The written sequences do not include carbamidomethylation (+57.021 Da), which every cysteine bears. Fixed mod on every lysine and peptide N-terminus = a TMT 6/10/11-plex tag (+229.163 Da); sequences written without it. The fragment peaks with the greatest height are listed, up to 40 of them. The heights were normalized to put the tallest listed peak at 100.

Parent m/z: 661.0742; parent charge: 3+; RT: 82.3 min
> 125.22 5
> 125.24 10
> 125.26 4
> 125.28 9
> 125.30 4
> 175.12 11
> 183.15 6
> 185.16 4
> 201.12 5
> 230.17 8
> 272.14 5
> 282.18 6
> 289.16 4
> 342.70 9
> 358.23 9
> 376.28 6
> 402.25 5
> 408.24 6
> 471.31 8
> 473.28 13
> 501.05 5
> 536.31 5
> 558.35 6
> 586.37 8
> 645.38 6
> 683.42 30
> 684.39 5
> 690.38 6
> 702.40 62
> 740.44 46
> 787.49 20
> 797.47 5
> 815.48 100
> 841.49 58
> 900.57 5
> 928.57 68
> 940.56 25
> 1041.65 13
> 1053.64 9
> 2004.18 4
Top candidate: QLSSGLLLVTGPLALNR
Match confidence: almost certain
Modifications: only the fixed ones
Molecular formula: C86[13C]4H158N23[15N]O25
Bond coverage: 16 of 16
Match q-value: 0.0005
From protein: Large ribosomal subunit protein eL6 (rpl6, A0A8C4ZEL1)
Neutral mass: 1980.201 Da
Residues the ladder does not order: none
Peak annotations: 175.12 [y1]; 201.12 [internal LS]; 230.17 [tag ion]; 272.14 [y2-NH3]; 282.18 [internal PLA]; 289.16 [y2]; 358.23 [b1]; 402.25 [y3]; 471.31 [b2]; 473.28 [y4]; 558.35 [b3]; 586.37 [y5]; 645.38 [b4]; 683.42 [y6]; 684.39 [b5-H2O]; 702.40 [b5]; 740.44 [y7]; 787.49 [a6]; 797.47 [b6-H2O]; 815.48 [b6]; 841.49 [y8]; 900.57 [a7]; 928.57 [b7]; 940.56 [y9]; 1041.65 [b8]; 1053.64 [y10]

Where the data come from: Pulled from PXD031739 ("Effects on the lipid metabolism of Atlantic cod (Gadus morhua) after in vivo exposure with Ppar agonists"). Biological source: Gadus morhua. Sample details: material: liver. Protein cleavage by trypsin. Fragment spectra were generated by HCD and measured on Q Exactive.